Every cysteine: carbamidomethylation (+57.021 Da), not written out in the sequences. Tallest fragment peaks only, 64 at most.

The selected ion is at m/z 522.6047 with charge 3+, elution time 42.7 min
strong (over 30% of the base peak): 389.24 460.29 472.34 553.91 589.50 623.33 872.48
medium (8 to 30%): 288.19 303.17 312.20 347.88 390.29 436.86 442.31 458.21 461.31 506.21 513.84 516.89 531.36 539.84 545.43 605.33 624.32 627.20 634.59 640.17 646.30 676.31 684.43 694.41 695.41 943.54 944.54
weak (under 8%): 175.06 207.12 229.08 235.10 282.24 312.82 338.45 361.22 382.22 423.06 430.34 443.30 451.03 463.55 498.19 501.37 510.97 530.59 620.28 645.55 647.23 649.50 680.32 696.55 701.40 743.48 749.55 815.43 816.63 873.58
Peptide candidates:
1. KGMLTDPEAYATIR [99%]
Elemental formula: C68H112N18O22S
Precursor mass error: +0.2 ppm
Explained intensity: 73%
Organism: Cutibacterium granulosum
Residues the ladder does not order: K1-L4
Annotated peaks: 460.29 (y4), 623.33 (y5), 389.24 (y3), 553.91 (b10^2), 472.34 (b9^2), 872.48 (b8), 589.50 (b11^2), 347.88 (y6^2), 943.54 (b9), 436.86 (b8^2), 694.41 (y6), 646.30 (b6), 516.89 (p-18^3), 461.31 (y4 13C), 624.32 (y5 13C), 605.33 (y5-18), 944.54 (b9 13C), 640.17 (b12^2), 288.19 (y2), 442.31 (y4-18), 531.36 (b5), 676.31 (y6-18), 312.20 (y5^2), 695.41 (y6 13C), 390.29 (y3 13C), 430.34 (b4), 873.58 (b8 13C), 647.23 (b6 13C), 175.06 (y1), 743.48 (b7)

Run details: The sample analysed here came from Cutibacterium granulosum DSM 20700. Proteins were cut into peptides with trypsin. Spectra were recorded on Orbitrap Fusion Lumos using CID fragmentation. Fragments were measured at unit resolution, so match them within 0.5 m/z.